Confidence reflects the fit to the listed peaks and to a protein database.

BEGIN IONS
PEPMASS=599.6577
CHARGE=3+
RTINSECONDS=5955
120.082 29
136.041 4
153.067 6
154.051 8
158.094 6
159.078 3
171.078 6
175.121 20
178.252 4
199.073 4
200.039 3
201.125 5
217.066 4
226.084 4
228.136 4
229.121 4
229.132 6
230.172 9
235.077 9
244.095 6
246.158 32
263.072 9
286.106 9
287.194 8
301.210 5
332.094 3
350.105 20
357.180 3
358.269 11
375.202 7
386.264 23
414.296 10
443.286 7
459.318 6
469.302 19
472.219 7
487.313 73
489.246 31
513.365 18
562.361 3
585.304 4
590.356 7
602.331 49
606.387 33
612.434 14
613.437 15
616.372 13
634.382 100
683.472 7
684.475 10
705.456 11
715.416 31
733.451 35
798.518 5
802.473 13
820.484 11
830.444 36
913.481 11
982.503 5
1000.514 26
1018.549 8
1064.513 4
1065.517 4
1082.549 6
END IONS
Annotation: 175.121 is y(1) +R | 246.158 is y(2) +A | 375.202 is y(3) +E | 489.246 is y(4) +N | 602.331 is y(5) +L | 715.416 is y(6) +L | 830.444 is y(7) +D | 1064.513 is y(9) +SM(+15.99) | 287.194 is b(1) +(+229.16)-G | 386.264 is b(2) +V | 487.313 is b(3) +T | 634.382 is b(4) +F | 733.451 is b(5) +V | 820.484 is b(6) +S | 1082.549 is b(8) +M(+15.99)D | 158.094 is y(1)-NH3 | 229.132 is y(2)-NH3 | 472.219 is y(4)-NH3 | 585.304 is y(5)-NH3 | 913.481 is y(8)-CH4SO | 1000.514 is y(9)-CH4SO | 469.302 is b(3)-H2O | 616.372 is b(4)-H2O | 802.473 is b(6)-H2O | 1018.549 is b(8)-CH4SO | 358.269 is a(2) | 459.318 is a(3) | 606.387 is a(4) | 705.456 is a(5) | 201.125 is int. VT | 217.066 is int. SM(+15.99)-H2O | 226.084 is int. NE-H2O | 228.136 is int. LN | 229.121 is int. DL | 235.077 is int. SM(+15.99) | 244.095 is int. NE | 263.072 is int. M(+15.99)D | 332.094 is int. SM(+15.99)D-H2O | 350.105 is int. SM(+15.99)D | 357.180 is int. LNE | 120.082 is imm(F) | 230.172 is intact tag | 1065.517 is y(9)+i
Possible sequences:
1. (+229.16)-GVTFVSM(+15.99)DLLNEAR (secure)
Formula: C75[13C]4H130N19[15N]O25S
Monoisotopic mass: 1795.9341 Da
Error: +9.5 ppm
Share of listed intensity explained: 83%
Bond coverage: 13 of 13
Taxon: Desulfitobacterium hafniense
Order not fixed by the main ion series: none

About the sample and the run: Taxonomy: Desulfitobacterium hafniense DCB-2. Enzymatic digestion was performed using trypsin. Fragmentation was carried out by HCD, with Orbitrap Fusion Lumos as the instrument.